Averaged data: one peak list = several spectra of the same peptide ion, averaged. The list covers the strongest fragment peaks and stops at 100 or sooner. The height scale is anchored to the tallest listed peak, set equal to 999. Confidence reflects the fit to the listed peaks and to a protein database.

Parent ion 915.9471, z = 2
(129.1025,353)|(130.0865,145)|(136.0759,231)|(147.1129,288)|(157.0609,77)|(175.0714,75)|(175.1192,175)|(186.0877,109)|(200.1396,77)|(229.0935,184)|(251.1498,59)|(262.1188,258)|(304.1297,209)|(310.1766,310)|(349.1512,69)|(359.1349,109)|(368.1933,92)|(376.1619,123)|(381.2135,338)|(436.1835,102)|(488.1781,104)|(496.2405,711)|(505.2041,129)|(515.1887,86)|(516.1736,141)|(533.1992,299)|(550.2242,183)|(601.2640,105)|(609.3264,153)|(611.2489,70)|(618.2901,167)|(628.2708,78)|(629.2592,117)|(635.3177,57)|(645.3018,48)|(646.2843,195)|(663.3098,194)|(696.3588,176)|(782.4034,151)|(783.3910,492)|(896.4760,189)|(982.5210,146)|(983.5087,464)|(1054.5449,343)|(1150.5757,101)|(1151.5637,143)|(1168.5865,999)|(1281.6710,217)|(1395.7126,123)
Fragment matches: 129.10 = y1-H2O; 130.09 = y1-NH3; 136.08 = immonium Y; 147.11 = y1; 157.06 = b2-H2O; 175.07 = b2; 186.09 = internal NA; 229.09 = internal NN; 262.12 = internal FN; 304.13 = b3-H2O; 310.18 = y2; 349.15 = internal SFN; 376.16 = internal FNN; 381.21 = y3; 436.18 = b4; 496.24 = y4; 533.20 = b5-NH3; 550.22 = b5; 609.33 = y5; 635.32 = a6; 645.30 = b6-H2O; 646.28 = b6-NH3; 663.31 = b6; 696.36 = y6; 783.39 = y7; 896.48 = y8; 983.51 = y9; 1054.54 = y10; 1150.58 = y11-H2O; 1151.56 = y11-NH3; 1168.59 = y11; 1281.67 = y12; 1395.71 = y13
Possible sequences: {"SSFNNINASISSIN[Deamidated]AYK": 0.99}
Molecular formula: C79H123N21O29
Monoisotopic mass: 1829.8796 Da
Backbone bonds with an ion: 14 of 16
Protein match: Outer membrane protein TolC (tolC, P02930)
Residues: 351-367
Taxon: Escherichia coli

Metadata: Sample species: Escherichia coli. Fragmentation method: HCD.